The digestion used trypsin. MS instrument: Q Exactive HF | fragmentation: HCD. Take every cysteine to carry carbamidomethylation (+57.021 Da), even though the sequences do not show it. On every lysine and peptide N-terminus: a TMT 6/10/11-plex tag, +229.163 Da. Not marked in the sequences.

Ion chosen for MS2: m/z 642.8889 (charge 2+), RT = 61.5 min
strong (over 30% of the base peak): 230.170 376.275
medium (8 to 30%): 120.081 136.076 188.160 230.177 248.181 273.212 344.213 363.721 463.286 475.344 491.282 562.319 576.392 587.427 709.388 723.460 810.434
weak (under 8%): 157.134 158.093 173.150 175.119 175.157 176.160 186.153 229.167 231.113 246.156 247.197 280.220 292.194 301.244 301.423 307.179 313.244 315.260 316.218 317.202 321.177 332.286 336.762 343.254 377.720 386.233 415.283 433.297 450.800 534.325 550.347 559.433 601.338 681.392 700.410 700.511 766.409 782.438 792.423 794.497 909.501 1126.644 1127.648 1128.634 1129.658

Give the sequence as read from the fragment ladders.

The precursor sits at m/z 642.8889 with charge 2+, so the neutral mass is 1283.763 Da.

In the y series, reading runs from the C-terminus and begins at water plus a proton (19.018):
y1 376.275: +357.257 = K(+229.16)
y2 475.344: +99.069 = V
y3 576.392: +101.048 = T
y4 723.460: +147.068 = F
y5 794.497: +71.037 = A
Between the last y ion and the whole peptide (MH+): 490.27 = a gap that fits F + N, after taking off the terminal +229.16 (order open)

From the N-terminus, the b series, with one proton (1.007) as its origin:
b1 344.213: +343.206 = N with the terminal +229.16
b2 491.282: +147.069 = F
b3 562.319: +71.037 = A
b4 709.388: +147.069 = F
b5 810.434: +101.046 = T
b6 909.501: +99.067 = V
End of the b ladder to MH+ - H2O: 357.26 = K(+229.16)

The assignment is NFAFTVK, and calculation gives its mass as 1283.764 Da.

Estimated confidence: confident
Matched peaks: 230.17 intact tag | 376.28 y1 | 344.21 b1 | 562.32 b3 | 491.28 b2 | 463.29 a2 | 709.39 b4 | 475.34 y2 | 576.39 y3 | 120.08 Imm-F | 810.43 b5 | 723.46 y4 | 316.22 a1 | 681.39 a4 | 534.33 a3 | 794.50 y5 | 782.44 a5 | 792.42 b5-18 | 909.50 b6